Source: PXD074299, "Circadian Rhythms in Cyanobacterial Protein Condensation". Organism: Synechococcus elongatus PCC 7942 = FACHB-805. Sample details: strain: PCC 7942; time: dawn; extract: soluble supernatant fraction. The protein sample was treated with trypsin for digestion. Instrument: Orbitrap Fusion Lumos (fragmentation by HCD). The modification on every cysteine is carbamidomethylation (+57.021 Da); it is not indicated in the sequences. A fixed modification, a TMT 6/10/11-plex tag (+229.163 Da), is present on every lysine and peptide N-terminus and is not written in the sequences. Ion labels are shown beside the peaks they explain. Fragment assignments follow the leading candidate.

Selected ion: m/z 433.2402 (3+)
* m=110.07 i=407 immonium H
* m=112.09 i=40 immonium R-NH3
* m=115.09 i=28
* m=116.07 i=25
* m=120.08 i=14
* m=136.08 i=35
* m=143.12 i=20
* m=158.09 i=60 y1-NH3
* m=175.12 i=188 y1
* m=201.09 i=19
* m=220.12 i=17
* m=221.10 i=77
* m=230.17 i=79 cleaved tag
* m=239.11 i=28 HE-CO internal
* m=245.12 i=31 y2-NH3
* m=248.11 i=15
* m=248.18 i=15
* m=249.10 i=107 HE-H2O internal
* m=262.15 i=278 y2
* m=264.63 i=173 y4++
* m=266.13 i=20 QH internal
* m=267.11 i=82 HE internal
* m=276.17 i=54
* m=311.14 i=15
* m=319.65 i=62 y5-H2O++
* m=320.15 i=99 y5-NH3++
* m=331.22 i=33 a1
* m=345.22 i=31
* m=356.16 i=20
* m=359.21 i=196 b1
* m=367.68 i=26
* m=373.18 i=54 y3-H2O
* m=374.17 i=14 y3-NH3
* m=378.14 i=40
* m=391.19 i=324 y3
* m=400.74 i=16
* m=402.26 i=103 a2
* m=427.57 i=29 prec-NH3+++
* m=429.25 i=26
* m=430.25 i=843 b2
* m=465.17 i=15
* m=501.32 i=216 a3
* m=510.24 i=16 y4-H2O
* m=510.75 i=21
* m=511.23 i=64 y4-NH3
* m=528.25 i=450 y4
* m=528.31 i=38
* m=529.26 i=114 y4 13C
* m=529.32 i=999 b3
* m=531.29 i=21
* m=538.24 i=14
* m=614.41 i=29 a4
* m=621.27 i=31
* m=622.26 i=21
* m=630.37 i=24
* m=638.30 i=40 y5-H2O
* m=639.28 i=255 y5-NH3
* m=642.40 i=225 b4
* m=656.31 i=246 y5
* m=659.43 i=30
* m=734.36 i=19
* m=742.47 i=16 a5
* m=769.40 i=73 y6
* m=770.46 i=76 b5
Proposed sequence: EAVIQHESR 99%
Molecular formula: C52[13C]4H93N16[15N]O18 | Calculated monoisotopic mass: 1296.6989 Da | Intensity explained: 89% | Cleavages seen: 8 of 8 | Organism: Synechococcus elongatus | Neutral mass: 1296.699 Da